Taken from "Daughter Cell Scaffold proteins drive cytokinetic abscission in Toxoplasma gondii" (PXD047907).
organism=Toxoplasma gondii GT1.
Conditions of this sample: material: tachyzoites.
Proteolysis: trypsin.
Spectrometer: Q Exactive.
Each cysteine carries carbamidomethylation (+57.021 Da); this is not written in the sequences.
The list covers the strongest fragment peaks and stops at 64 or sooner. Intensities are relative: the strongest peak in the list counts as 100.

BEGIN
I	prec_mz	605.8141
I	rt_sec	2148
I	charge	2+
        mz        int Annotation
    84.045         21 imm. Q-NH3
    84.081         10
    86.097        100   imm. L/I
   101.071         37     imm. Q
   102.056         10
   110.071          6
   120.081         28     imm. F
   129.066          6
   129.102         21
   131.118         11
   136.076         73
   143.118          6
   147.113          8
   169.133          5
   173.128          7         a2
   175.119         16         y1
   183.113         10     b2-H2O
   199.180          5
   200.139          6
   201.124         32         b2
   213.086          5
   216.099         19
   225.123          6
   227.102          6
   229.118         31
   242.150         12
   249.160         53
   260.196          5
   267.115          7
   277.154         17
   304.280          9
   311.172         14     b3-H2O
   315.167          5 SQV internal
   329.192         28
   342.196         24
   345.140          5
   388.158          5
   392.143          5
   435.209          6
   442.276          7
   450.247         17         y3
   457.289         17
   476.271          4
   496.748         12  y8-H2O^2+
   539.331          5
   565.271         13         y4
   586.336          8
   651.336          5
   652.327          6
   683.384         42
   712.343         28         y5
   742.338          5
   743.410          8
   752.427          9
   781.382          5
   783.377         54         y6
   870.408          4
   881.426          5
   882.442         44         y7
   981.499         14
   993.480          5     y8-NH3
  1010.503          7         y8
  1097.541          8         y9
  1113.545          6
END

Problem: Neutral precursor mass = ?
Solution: Take the m/z, subtract 1.00728, multiply what remains by 2, and you get 1209.614 Da.

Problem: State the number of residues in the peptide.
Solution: A total of 10 residues.

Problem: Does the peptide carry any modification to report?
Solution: No, there is none to report.

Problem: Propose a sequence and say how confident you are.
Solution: ISQVAFDQFR [very strong, 99%]